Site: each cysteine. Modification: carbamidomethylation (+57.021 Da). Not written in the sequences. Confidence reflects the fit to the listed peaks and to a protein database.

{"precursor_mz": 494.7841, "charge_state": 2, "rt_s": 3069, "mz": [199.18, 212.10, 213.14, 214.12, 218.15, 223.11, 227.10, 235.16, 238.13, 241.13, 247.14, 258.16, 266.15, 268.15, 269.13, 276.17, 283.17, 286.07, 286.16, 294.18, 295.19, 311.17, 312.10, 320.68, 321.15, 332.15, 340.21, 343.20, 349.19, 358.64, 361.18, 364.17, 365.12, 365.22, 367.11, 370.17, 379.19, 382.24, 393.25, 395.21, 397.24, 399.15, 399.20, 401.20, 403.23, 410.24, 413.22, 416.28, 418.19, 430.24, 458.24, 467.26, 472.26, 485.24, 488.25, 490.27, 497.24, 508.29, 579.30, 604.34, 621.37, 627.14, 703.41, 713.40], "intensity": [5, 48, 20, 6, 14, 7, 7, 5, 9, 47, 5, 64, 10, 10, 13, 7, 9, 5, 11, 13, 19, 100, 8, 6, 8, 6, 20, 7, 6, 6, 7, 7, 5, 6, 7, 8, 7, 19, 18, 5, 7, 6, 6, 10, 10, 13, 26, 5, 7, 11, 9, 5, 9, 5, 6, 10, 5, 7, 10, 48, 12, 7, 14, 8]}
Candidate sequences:
* WVVPNVFK, 90%
Molecular formula: C50H73N11O10
Calculated monoisotopic mass: 987.5542 Da
Bonds covered: 4 of 7
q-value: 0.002
Annotated peaks:
ion	m/z
a2	258.16
b2-H2O	268.15
y2-H2O	276.17
b2	286.16
y2	294.18
internal VPN	311.17
y3	393.25
internal VVPN	410.24
internal PNVF	458.24
y4-NH3	490.27
b5-NH3	579.30
y5	604.34
y6	703.41

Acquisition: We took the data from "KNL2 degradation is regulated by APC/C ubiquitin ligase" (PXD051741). Sample origin: Arabidopsis thaliana. Conditions of this sample: extract: IgG bead affinity purification, in-gel tryptic digest. Proteins were digested with trypsin. Instrument of acquisition: maXis.